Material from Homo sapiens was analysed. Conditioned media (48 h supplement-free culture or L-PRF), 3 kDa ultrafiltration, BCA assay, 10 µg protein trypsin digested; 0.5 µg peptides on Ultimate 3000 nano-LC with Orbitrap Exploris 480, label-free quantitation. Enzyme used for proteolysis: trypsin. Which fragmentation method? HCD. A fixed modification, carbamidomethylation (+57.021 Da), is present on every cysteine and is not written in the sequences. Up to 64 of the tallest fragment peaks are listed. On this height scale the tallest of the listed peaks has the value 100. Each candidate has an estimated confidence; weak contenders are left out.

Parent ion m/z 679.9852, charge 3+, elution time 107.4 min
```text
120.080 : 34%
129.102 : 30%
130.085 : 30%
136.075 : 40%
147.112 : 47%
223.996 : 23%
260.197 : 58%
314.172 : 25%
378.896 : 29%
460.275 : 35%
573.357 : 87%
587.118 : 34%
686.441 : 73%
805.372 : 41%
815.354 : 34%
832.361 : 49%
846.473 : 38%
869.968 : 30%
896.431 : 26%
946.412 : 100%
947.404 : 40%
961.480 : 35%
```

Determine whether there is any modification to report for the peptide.
No reportable modification.

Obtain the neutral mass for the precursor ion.
Evaluating 3 × (m/z − 1.00728) gives 2036.934 Da.

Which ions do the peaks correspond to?
mz,ion
147.112,y1
260.197,y2
460.275,y4
573.357,y5
686.441,y6
846.473,y7
896.431,y15^2
832.361,b7
946.412,b8
129.102,y1-18
130.085,y1-17
314.172,int. IAE

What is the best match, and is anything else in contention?
MDNSRDLNMDCIIAEIK
Reliability: very high

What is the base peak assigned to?
m/z 946.412 is assigned as b8, that is, the first 8 residues (MDNSRDLN), charge 1+.

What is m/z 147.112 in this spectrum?
m/z 147.112 is assigned as y1, that is, the last residue (K), charge 1+.

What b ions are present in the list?
b7 and b8.

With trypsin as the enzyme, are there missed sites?
1, on the C-terminal side of R5.